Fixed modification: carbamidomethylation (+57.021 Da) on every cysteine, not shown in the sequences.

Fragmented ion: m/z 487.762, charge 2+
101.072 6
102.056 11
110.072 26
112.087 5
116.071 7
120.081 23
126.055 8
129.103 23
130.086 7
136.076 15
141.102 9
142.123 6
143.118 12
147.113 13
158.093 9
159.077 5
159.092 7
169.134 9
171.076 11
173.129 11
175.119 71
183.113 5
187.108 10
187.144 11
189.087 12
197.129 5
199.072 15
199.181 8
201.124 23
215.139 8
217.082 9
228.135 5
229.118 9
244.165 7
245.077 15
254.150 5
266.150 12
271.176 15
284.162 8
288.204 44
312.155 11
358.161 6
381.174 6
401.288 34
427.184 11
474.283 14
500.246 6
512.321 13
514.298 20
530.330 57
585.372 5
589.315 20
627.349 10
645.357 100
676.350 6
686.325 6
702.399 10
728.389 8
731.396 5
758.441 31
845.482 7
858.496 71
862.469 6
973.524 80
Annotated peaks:
175.119: y1
288.204: y2
401.288: y3
530.330: y4
645.357: y5
758.441: y6
845.482: y7
217.082: b2
158.093: y1-17
271.176: y2-17
512.321: y4-18
627.349: y5-18
199.072: b2-18
312.155: b3-18
427.184: b4-18
102.056: a1
189.087: a2
173.129: int SL-28
183.113: int SL-18
201.124: int SL
229.118: int LD
245.077: int DE
358.161: int LDE
112.087: imm(R-17)
Best hit: ESLDEILR [confident, 99%]
Mods: none
Elemental formula: C41H71N11O16
Calculated mass: 973.5080 Da
Share of listed intensity explained: 50%
Bond coverage: 7 of 7
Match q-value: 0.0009
Protein match: Uncharacterized protein (Tb08.26N11.500, Q581X9)
Location: 82-89
Protein's organism: Trypanosoma brucei
Precursor neutral mass: 973.509 Da

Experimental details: The sample was prepared from Trypanosoma brucei. Sample details: material: cells; time: bloodstream form. Proteins were cut into peptides with trypsin. These spectra were measured on Q Exactive. These are deconvoluted peaks, so an ion of higher charge, the precursor included, can appear at its 1+ m/z.